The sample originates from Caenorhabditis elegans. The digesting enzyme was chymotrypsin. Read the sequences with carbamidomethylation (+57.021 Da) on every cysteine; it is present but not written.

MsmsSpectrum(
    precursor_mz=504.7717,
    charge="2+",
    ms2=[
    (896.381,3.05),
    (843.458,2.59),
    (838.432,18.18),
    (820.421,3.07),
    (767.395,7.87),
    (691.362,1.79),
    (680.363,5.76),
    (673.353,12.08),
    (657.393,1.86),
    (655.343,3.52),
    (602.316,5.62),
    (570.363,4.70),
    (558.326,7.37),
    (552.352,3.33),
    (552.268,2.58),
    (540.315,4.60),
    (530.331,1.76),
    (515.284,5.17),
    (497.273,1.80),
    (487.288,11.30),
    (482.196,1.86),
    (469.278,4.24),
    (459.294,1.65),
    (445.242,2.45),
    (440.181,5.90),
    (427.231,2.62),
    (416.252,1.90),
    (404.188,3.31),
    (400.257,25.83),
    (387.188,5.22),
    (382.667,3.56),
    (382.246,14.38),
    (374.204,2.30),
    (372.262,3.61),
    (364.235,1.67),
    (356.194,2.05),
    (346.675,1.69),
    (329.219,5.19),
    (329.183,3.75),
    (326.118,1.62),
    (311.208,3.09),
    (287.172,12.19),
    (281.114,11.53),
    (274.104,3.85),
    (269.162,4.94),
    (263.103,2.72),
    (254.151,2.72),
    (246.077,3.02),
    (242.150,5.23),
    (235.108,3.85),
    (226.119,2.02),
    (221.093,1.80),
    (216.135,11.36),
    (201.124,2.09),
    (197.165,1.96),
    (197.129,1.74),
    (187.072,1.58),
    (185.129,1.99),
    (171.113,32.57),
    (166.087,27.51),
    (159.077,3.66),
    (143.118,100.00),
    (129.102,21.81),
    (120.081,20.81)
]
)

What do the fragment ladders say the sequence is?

The neutral mass is 1007.529 Da for the 2+ precursor at m/z 504.7717.

y ladder as read from the C-terminus, with water plus a proton (19.018) as the base:
y1 166.087: +147.069 = F
y2 281.114: +115.027 = D
y? 552.268: +271.154 = a gap, not read here
y? 680.363: +128.095 = K
y? 767.395: +87.032 = S
y? 838.432: +71.037 = A
Going from the last y ion to the whole peptide (MH+): 170.10 = a gap consistent with A + V, or G + L/I

Stepping through the b ions from the N-terminus, beginning from a proton (1.007):
b2 171.113: +170.106 = a gap consistent with A + V, or G + L/I
b3 242.150: +71.037 = A
b4 329.183: +87.033 = S
b6 570.363: +241.180 = a gap consistent with K + L/I
b7 657.393: +87.030 = S
b? 843.458: +186.065 = a gap consistent with W, or A + D, or E + G
Step from the last b ion to MH+ less water: 147.07 = F

Across the two ladders, b 570.363 to the complement of y 552.268: 113.09 = L/I
Across the two ladders, b 657.393 to the complement of y 281.114: 71.04 = A

The steps fix [170.106 Da]ASKLSADF, where a mass stands for residues that they leave open. L is written for L/I.

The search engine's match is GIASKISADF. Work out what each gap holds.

- GI: calculated 170.106, observed 170.106
The peptide's calculated mass is 1007.529 Da.

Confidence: 99%
What each peak is:
120.08 → imm F
143.12 → a2
159.08 → internal AS
166.09 → y1
171.11 → b2
185.13 → internal IA
187.07 → internal AD
201.12 → internal IS
216.14 → internal SK
242.15 → b3
263.10 → y2-H2O
269.16 → internal ASK-H2O
274.10 → internal SAD
281.11 → y2
287.17 → internal ASK
311.21 → internal SKI-H2O
329.18 → b4
329.22 → internal SKI
387.19 → internal ISAD
400.26 → internal IASK
416.25 → internal SKIS
552.27 → y5
552.35 → b6-H2O
570.36 → b6
657.39 → b7
680.36 → y6
767.40 → y7
820.42 → y8-H2O
838.43 → y8
843.46 → b9